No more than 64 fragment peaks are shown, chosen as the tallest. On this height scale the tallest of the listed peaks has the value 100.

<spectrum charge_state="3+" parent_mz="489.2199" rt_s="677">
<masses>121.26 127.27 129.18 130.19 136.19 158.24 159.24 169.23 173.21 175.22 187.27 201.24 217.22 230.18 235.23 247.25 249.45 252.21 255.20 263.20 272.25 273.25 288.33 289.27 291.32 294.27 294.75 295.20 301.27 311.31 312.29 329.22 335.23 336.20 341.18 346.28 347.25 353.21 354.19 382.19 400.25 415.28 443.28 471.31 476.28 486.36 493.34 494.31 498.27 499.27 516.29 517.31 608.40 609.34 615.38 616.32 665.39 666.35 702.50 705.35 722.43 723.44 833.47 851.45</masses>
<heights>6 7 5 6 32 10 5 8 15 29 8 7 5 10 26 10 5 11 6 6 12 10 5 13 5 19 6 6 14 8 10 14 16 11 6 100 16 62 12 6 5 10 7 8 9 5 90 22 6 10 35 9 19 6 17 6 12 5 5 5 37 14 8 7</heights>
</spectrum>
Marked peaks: 175.22 y1, 289.27 y2, 346.28 y3, 493.34 y4, 247.25 y4²⁺, 608.40 y5, 665.39 y6, 722.43 y7, 851.45 y8, 353.21 b3, 516.29 b4, 615.38 b5, 272.25 y2-NH3, 329.22 y3-NH3, 705.35 y7-NH3, 833.47 y8-H2O, 335.23 b3-H2O, 498.27 b4-H2O, 499.27 b4-NH3, 136.19 immonium Y, 354.19 b3 13C, 494.31 y4 13C, 517.31 b4 13C, 609.34 y5 13C, 616.32 b5 13C, 666.35 y6 13C, 723.44 y7 13C
Best hit: TNHYVEGGDFGNR (0.99)
Modifications: none
Error: -0.2 ppm
Bonds covered: 10 of 12
From protein: Large ribosomal subunit protein uL30 (107964351, A0A7M7IKY1)
Protein's organism: Apis mellifera
Precursor neutral mass: 1464.638 Da
Order not shown by the fragments: T1-H3

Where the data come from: Biological source: Apis mellifera. Conditions of this sample: material: hemocytes; extract: cell-surface tryptic shaving peptides. Cleaved with trypsin. How were the spectra acquired? On Orbitrap Exploris 240, using HCD. Fragments were measured at unit resolution, so match them within 0.5 m/z.